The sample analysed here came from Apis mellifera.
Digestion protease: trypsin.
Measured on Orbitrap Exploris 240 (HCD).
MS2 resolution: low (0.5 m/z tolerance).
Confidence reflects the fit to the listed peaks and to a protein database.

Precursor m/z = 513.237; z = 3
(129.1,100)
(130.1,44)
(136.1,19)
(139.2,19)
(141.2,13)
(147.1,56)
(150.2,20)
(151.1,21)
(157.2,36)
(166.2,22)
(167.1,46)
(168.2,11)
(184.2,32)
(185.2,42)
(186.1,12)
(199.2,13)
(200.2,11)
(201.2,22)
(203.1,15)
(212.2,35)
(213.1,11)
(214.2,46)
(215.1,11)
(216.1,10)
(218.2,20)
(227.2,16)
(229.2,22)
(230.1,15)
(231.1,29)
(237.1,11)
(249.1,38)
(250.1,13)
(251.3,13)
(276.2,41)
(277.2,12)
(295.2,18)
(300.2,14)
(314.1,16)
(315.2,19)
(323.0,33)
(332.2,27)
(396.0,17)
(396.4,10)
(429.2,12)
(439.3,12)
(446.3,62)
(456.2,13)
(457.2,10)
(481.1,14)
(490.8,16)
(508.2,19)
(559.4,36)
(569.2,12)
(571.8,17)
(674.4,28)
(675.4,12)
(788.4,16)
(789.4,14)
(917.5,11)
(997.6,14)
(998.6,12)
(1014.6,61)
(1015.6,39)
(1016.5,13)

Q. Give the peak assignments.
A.
  129.1 y1-H2O
  147.1 y1
  201.2 y2-NH3
  218.2 y2
  231.1 b2-H2O
  249.1 b2
  315.2 y3-NH3
  332.2 y3
  429.2 y4-NH3
  446.3 y4
  508.2 y9++
  559.4 y5
  571.8 y10++
  674.4 y6
  675.4 y6 M+1
  788.4 y7
  917.5 y8
  997.6 y9-NH3
  1014.6 y9
  1015.6 y9 M+1

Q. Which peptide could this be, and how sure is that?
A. TM[Oxidation]M[Oxidation]KPENDLNNAK
Confidence in the match: 99%

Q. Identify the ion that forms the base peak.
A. At m/z 129.1: y1-H2O, corresponding to the last residue (K), charge 1+ after loss of water.

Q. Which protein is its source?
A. Laminin subunit alpha (LOC412663, A0A7M7MR84), residues 2492 to 2504.